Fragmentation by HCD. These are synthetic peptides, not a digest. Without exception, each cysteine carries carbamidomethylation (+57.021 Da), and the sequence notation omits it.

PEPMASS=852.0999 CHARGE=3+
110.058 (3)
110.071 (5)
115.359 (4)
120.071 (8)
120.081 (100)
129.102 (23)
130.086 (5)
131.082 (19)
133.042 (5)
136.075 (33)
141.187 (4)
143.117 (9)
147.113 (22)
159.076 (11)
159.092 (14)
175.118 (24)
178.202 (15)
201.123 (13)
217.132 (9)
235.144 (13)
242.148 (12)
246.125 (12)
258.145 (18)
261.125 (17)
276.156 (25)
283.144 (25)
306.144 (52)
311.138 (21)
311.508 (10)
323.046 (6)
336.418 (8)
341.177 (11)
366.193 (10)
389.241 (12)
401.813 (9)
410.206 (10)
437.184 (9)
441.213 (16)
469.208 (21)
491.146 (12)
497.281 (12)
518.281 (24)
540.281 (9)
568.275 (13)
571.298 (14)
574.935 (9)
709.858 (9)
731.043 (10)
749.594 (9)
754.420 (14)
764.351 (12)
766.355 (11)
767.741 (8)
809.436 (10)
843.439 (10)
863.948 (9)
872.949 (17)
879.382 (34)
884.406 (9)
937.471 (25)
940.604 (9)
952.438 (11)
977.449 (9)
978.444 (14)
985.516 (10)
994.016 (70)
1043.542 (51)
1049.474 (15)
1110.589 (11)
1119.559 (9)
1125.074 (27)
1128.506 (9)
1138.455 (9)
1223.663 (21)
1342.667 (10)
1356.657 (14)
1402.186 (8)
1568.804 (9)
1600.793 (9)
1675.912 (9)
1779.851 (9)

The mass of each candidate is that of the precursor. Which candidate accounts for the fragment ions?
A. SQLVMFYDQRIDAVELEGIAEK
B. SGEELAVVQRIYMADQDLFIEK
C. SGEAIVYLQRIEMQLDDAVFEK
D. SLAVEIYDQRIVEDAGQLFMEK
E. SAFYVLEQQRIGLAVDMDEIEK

Answer: E
The number of matched b and y ions is 3 for A, 3 for B, 2 for C, 3 for D and 18 for E.

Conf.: 99%
Peak identities: 120.081 Imm-F | 129.102 y1-H2O | 130.086 y1-NH3 | 131.082 a2 | 136.075 Imm-Y | 147.113 y1 | 159.076 b2 | 242.148 int GLA | 258.145 y2-H2O | 276.156 y2 | 283.144 int FY-CO | 306.144 b3 | 311.138 int FY | 389.241 y3 | 410.206 int FYV | 441.213 a4 | 469.208 b4 | 491.146 int DMDE | 518.281 y4 | 540.281 a5 | 568.275 b5 | 764.351 y6 | 863.948 y15-H2O²⁺ | 872.949 y15²⁺ | 879.382 y7 | 937.471 y16²⁺ | 978.444 y8 | 994.016 y17²⁺ | 1043.542 y18²⁺ | 1049.474 y9 | 1125.074 y19²⁺ | 1675.912 b15